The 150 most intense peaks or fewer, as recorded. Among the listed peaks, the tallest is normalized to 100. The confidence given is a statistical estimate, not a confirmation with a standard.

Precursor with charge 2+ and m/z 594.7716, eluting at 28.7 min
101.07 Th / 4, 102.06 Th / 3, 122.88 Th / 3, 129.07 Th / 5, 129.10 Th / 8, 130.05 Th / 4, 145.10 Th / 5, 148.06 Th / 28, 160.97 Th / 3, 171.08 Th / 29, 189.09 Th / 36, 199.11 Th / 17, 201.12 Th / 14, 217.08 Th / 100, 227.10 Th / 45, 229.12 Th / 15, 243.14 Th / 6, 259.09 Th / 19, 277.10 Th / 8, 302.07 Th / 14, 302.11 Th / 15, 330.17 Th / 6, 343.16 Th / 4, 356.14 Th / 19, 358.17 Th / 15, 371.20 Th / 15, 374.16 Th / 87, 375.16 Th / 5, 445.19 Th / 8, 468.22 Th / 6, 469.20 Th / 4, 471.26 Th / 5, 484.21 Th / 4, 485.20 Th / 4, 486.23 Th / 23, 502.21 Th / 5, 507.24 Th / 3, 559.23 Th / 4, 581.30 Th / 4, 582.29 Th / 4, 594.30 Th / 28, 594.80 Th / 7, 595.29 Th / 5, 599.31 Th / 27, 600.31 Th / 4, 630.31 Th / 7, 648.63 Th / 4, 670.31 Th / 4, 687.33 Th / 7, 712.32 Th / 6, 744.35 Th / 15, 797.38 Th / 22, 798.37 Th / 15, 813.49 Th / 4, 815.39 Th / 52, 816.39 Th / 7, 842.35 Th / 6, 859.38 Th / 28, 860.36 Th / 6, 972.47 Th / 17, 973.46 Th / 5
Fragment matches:
  101.07 imm Q
  102.06 imm E
  130.05 y1-H2O
  148.06 y1
  189.09 a2
  199.11 int PE-CO
  201.12 int DL-CO
  217.08 b2
  227.10 int PE
  229.12 int DL
  243.14 int NK
  259.09 y2-H2O
  277.10 y2
  330.17 b3
  343.16 int LDN
  356.14 y3-H2O
  358.17 int DNK
  371.20 int NKQ
  374.16 y3
  375.16 y3 isotope
  445.19 b4
  471.26 int LDNK
  484.21 y4-H2O
  502.21 y4
  559.23 b5
  630.31 y5
  687.33 b6
  744.35 y6
  797.38 b7-H2O
  798.37 b7-NH3
  815.39 b7
  816.39 b7 isotope
  842.35 y7-NH3
  859.38 y7
  972.47 y8
  973.46 y8 isotope
Matches:
1. TDLDNKQPEE, secure, 99%
Mods: none; Formula: C48H77N13O22; Theoretical neutral mass: 1187.5306 Da; Backbone bonds with an ion: 8 of 9

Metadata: Sample details: organism: Liquorilactobacillus hordei; strain: TMW 1.1822; material: whole culture cells; treatment: none (single culture); time: 10 hour; medium: water kefir medium. Peptides were generated by digestion with trypsin. Precursors were fragmented using HCD; instrument: Q Exactive HF.